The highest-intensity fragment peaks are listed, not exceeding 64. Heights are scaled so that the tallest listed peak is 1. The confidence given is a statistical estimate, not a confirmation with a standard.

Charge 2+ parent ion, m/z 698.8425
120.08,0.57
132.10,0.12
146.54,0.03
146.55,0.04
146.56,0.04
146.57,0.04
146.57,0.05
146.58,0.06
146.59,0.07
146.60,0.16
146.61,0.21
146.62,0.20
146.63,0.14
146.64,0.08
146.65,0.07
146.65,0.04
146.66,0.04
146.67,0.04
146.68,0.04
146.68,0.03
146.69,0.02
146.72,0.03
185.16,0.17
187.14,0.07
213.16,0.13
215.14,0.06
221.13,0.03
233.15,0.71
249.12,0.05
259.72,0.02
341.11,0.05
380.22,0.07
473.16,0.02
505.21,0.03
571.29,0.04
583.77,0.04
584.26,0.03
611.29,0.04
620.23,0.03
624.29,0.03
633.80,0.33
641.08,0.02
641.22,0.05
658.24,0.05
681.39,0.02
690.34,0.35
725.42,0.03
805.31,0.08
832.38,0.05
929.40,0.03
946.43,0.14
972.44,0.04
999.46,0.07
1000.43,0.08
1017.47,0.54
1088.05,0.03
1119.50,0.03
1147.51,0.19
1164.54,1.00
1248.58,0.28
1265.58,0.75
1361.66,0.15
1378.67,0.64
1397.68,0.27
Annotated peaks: 132.10: y1 +L, 233.15: y2 +T, 380.22: y3 +F, 213.16: b2 +VL, 832.38: b8, 946.43: b9 +N, 1017.47: b10 +A, 1164.54: b11 +F, 1265.58: b12 +T, 215.14: y2-H2O, 571.29: b6-NH3, 929.40: b9-NH3, 999.46: b10-H2O, 1000.43: b10-NH3, 1147.51: b11-NH3, 185.16: a2, 690.34: precursor-NH3++, 221.13: internal FT-CO, 249.12: internal FT, 473.16: internal NEDN, 120.08: imm(F)
Proposed sequence: VLFGGNEDNAFTL - 99%
Modified residues: none
Elemental formula: C63H93N15O21
Mass error: +2.4 ppm
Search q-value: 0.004
Protein match: Protocadherin Fat 4 (FAT4, Q6V0I7)
Residues: 2298-2310
Observed mass: 1395.670 Da
Order taken from the database: V1-L2, F3-D8

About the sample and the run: The sample was taken from Homo sapiens. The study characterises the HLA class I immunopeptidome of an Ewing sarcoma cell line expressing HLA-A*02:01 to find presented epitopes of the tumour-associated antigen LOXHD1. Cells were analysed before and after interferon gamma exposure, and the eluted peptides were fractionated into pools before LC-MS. Recorded for this sample: run type: fraction series; strain: SK-N-MC expressing HLA-A*02:01; material: cells; health: Ewing sarcoma; treatment: untreated; extract: HLA class I peptides (bb7.2 immunoprecipitation); fraction: 4. No enzymatic digestion preceded the measurement of these peptides. The measurements were made on Orbitrap Fusion.